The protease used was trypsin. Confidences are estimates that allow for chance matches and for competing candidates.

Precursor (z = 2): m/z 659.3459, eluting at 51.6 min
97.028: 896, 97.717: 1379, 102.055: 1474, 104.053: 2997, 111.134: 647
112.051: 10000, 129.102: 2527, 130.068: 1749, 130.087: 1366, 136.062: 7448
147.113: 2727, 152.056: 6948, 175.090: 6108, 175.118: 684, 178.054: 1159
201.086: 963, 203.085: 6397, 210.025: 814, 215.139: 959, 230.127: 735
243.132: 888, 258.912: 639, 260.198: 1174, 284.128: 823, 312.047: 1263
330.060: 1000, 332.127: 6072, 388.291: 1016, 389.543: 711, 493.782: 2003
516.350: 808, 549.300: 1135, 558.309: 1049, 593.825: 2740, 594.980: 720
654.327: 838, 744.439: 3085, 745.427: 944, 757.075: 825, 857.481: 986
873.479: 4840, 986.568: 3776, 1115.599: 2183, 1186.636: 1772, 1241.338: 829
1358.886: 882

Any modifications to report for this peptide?
No modifications to list.

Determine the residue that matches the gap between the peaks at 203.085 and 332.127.
Observed difference: 129.042. Matching residue: glutamate (E). Residue mass: 129.043.

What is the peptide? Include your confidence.
MAELENNQKIK (confidence 0.99)

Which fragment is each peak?
y_1+ = 147.113; y_2+ = 260.198; y_3+ = 388.291; y_4+ = 516.350; y_6+ = 744.439; y_7+ = 873.479; y_8+ = 986.568; y_8++ = 493.782; y_9+ = 1115.599; y_9++ = 558.309; y_10+ = 1186.636; y_10++ = 593.825; b_2+ = 203.085; b_3+ = 332.127; y_1-H2O+ = 129.102; y_1-NH3+ = 130.087; y_9-H2O++ = 549.300; a_2+ = 175.090; AE internal = 201.086; EL-CO internal = 215.139; EL internal = 243.132; immonium E = 102.055; immonium M = 104.053

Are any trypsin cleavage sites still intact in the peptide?
1, after K9.

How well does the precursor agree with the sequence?
We calculate m/z 659.3452, so the error is +1.1 ppm.

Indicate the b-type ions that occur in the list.
b2 and b3.